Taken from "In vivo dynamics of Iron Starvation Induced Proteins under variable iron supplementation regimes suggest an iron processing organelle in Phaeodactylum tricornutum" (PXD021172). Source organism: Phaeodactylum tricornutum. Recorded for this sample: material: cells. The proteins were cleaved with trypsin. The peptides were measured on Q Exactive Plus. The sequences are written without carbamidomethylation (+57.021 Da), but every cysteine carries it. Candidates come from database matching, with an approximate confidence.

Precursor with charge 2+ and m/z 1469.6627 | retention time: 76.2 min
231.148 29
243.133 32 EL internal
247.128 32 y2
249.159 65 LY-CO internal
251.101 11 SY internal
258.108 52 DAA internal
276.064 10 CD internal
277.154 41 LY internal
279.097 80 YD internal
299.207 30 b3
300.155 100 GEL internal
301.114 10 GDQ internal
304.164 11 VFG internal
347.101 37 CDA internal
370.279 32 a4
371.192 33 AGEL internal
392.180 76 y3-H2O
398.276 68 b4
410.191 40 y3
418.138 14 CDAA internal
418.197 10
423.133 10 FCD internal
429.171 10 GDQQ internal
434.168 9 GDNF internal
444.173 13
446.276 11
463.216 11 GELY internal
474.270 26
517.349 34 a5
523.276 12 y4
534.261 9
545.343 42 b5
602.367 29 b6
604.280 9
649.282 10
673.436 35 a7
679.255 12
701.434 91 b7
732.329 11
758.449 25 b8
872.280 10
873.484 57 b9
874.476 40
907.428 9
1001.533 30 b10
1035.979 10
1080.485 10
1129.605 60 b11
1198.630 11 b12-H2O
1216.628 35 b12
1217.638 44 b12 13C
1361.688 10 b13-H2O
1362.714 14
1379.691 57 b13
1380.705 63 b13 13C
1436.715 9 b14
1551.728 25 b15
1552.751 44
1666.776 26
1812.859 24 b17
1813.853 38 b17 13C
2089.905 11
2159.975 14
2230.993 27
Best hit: KVAVFGVGDQQSYGDNFCDAAGELYDL (99%)
Calculated monoisotopic mass: 2937.3127 Da | Protein match: Flavodoxin-like domain-containing protein (PTTT1_LOCUS35102, A0A8J9X989) | Location: 120-146 | Taxon: Phaeodactylum tricornutum | Cleavage: one end was not made by the enzyme | Order not fixed by the main ion series: K1-A3, N16-F17, C18-E23, D26-L27